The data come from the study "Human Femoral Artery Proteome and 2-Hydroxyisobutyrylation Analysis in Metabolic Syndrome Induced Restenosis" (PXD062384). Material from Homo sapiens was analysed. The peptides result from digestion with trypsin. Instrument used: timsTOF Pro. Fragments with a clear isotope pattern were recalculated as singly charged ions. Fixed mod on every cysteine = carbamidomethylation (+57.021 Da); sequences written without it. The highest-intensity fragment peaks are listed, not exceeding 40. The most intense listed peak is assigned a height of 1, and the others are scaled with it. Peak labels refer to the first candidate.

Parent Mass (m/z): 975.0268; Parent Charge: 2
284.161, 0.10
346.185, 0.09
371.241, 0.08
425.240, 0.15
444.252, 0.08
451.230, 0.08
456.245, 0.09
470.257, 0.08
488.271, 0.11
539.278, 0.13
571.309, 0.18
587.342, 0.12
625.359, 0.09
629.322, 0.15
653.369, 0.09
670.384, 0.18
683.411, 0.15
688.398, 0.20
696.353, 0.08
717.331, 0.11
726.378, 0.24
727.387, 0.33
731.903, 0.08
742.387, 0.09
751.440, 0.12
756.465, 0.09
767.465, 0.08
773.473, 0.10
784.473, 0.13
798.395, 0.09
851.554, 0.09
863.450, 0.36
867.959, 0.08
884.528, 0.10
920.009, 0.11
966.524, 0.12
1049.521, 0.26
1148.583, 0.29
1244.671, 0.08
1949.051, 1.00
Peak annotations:
mz,ion
444.252,y4
629.322,y6 +AN
726.378,y7 +P
863.450,y8 +H
1049.521,y9 +W
1148.583,y10 +V
867.959,y16(2+)
488.271,b5
688.398,b7 +SL
284.161,b3-18
470.257,b5-18
670.384,b7-18
966.524,parent-17(2+)
1949.051,parent
451.230,internal PANPA
Candidates:
1. LTSVSSLIVWHPANPAEK (prob. 99%)
Mods: none
Mass error: -1.4 ppm
Share of listed intensity explained: 53%
Protein match: Microtubule-associated protein 1B (MAP1B, P46821)
Location: 466-483
Protein's organism: Homo sapiens
Measured neutral mass: 1948.039 Da
Cleavage: one end was not made by the enzyme
Residues the ladder does not order: L1-T2, S3-S5, S6-L7, A13-N14, P15-K18